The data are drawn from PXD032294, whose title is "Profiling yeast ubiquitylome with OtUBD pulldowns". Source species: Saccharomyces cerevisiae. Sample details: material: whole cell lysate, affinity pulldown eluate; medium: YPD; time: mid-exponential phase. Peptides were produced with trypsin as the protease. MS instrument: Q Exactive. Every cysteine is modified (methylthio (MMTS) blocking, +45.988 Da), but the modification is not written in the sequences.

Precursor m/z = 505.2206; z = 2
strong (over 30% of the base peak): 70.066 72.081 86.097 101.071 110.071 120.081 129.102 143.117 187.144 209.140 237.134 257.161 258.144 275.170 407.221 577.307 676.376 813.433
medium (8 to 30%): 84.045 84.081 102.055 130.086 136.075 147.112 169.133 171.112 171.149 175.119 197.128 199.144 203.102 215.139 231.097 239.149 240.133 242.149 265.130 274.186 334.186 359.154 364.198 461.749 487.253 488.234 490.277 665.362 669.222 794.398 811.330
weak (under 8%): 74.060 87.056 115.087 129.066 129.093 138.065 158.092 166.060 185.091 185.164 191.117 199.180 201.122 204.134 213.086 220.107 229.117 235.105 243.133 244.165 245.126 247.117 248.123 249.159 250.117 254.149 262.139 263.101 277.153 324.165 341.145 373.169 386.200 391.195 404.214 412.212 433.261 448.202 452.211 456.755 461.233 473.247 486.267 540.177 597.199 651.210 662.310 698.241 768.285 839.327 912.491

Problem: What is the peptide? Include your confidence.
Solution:
1. GLAVECEDK	99%

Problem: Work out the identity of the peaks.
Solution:
72.081  imm. V
84.045  imm. E-H2O
84.081  imm. K-NH3
86.097  imm. L/I
102.055  imm. E
129.102  y1-H2O
130.086  y1-NH3
143.117  a2
147.112  y1
171.112  b2
242.149  b3
262.139  y2
373.169  y3-H2O
540.177  y4
651.210  y5-H2O
669.222  y5
768.285  y6
839.327  y7

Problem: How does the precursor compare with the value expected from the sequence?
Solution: The calculated value is m/z 505.2201, and the resulting error is +1.0 ppm.